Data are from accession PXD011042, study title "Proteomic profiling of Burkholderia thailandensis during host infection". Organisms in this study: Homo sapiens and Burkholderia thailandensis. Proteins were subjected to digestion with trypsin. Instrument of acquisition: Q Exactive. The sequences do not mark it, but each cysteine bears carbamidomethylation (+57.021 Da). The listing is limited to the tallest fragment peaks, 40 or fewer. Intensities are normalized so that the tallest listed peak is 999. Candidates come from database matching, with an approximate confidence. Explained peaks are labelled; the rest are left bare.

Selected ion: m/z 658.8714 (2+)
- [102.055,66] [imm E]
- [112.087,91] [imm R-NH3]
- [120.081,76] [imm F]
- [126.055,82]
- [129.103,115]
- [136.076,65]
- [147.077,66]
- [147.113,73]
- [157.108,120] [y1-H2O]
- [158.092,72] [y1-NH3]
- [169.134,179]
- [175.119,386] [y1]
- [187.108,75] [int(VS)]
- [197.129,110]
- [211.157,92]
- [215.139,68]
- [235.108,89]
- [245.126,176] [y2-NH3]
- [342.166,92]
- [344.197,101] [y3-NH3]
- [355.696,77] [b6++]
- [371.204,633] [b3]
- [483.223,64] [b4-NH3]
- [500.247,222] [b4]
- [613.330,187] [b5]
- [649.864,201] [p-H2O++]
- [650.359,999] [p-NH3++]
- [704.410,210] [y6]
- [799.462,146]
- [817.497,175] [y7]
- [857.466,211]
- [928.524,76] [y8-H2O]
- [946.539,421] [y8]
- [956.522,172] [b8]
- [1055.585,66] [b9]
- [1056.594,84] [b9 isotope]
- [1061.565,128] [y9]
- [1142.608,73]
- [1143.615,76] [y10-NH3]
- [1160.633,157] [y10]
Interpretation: RVDEIPFVVSR
Confidence in the match: firm
Calculated mass: 1315.7248 Da
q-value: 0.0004
From protein: Aconitate hydratase (acnA, A0AAW9CT59)
Protein positions: 75-85
Organism: Burkholderia thailandensis
Neutral mass: 1315.728 Da
Residues whose order the peaks leave open: F7-V8